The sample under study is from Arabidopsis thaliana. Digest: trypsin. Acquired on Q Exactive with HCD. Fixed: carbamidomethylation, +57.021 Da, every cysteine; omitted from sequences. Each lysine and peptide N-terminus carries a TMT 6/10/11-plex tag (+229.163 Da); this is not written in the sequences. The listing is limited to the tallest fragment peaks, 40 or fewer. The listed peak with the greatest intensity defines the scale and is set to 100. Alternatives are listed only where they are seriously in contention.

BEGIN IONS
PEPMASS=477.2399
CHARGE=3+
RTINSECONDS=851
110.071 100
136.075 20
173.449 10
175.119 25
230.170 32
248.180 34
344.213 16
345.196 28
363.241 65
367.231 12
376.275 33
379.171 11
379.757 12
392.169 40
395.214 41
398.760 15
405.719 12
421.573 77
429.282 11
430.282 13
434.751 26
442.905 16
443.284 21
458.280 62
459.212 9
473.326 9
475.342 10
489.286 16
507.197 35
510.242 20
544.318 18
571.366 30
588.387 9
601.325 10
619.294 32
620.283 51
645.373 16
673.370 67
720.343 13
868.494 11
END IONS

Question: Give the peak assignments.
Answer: 175.119 (y1 +R) | 392.169 (y3 +GC) | 507.197 (y4 +N(+0.98)) | 620.283 (y5 +L) | 379.171 (y6(2+) +H) | 344.213 (b1 +N) | 443.284 (b2 +V) | 673.370 (b4 +TE) | 405.719 (b5(2+) +H) | 619.294 (b9-H2O(2+)) | 645.373 (a4) | 110.071 (H immonium) | 230.170 (cleaved tag)

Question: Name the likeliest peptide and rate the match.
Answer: NVTEHLN(+0.98)GCR [high, 99%]

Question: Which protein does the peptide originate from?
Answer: Chloroplastic group IIB intron splicing facilitator CRS2-A, chloroplastic (CRS2A, Q9FKN4), residues 166 to 175; the same sequence is also encoded elsewhere (other genes: 3).

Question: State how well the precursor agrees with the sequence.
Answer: The expected m/z is 477.2400, making the error -0.3 ppm.

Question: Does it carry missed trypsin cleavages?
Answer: Zero.